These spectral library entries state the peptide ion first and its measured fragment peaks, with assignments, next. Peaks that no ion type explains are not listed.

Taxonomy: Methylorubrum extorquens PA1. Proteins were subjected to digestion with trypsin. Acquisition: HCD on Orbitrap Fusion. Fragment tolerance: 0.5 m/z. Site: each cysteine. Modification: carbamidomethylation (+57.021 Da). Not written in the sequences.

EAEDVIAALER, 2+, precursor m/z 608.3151
[157.21, 9%] y1-H2O,
[173.11, 13%] a2,
[175.17, 16%] y1,
[183.10, 14%] b2-H2O,
[201.14, 17%] b2,
[312.07, 14%] b3-H2O,
[417.22, 17%] y3 or a4,
[427.12, 33%] b4-H2O,
[445.10, 9%] b4,
[488.28, 28%] y4,
[489.24, 10%] y4 iso1,
[516.25, 9%] a5,
[526.25, 16%] b5-H2O,
[544.22, 9%] b5,
[559.34, 66%] y5,
[560.33, 16%] y5 iso1,
[599.24, 87%] prec-H2O++,
[672.47, 100%] y6,
[673.46, 21%] y6 iso1,
[771.39, 17%] y7 or a8,
[886.58, 20%] y8,
[1015.71, 9%] y9
Match confidence: very high

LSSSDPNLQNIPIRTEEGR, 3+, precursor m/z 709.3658
[173.14, 8%] a2,
[175.06, 8%] y1,
[200.99, 7%] b2,
[546.42, 9%] y14+++,
[656.98, 9%] y11++,
[701.35, 8%] b7,
[770.53, 11%] y13++,
[819.21, 100%] y14++ or b15++,
[876.91, 13%] y15++,
[920.18, 6%] y16++,
[963.71, 13%] y17++,
[1007.34, 16%] y18++
Match confidence: very high

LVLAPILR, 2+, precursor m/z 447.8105
[157.12, 9%] y1-H2O,
[175.06, 11%] y1,
[185.14, 93%] a2,
[213.14, 42%] b2,
[249.65, 23%] y4++,
[326.20, 8%] b3,
[342.00, 10%] y6++,
[481.36, 11%] y4-NH3,
[498.31, 40%] y4,
[499.42, 9%] y4 iso1,
[569.41, 33%] y5,
[570.29, 8%] y5 iso1,
[682.56, 100%] y6,
[683.50, 26%] y6 iso1
Match confidence: very high